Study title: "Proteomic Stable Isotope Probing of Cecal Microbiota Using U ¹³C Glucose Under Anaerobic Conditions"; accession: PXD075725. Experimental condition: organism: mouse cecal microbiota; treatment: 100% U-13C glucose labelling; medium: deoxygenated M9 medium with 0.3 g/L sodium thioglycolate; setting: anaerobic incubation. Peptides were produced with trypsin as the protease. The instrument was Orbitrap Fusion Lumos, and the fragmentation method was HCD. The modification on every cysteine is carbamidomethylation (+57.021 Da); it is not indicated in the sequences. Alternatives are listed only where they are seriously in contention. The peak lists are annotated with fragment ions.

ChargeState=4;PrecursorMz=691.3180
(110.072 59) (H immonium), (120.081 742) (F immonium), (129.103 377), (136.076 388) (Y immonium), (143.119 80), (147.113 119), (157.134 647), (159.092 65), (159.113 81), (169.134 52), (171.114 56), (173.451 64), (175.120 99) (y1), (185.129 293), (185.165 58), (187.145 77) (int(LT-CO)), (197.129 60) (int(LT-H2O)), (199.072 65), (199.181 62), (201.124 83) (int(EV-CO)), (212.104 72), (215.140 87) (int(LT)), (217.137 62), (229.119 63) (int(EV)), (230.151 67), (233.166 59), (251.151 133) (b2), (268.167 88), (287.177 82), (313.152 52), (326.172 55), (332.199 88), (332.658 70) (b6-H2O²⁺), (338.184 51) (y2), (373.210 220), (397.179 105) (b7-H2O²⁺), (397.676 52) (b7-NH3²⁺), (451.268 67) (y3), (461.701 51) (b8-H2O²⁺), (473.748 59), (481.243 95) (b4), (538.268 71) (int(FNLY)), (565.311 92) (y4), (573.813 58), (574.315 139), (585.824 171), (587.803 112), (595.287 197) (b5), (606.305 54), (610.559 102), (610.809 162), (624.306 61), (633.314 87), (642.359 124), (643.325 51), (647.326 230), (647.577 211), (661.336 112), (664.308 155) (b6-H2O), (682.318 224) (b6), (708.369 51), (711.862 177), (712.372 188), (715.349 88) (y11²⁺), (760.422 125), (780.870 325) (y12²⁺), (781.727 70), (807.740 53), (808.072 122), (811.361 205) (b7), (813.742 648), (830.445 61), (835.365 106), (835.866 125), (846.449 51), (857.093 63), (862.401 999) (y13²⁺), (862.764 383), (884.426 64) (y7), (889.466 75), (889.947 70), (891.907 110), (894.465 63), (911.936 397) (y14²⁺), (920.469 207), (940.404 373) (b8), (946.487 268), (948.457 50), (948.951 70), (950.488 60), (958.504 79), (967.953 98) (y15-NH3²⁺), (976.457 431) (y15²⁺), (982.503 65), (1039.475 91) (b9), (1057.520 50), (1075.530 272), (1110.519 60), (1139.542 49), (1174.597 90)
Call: HLTENSEEVYMRPEYGDFNLYR, probability 99%
Modified residues: none
Theoretical neutral mass: 2761.2442 Da
Error: -0.5 ppm
Share of listed intensity explained: 42%
Bonds covered: 14 of 21
Measured neutral mass: 2761.243 Da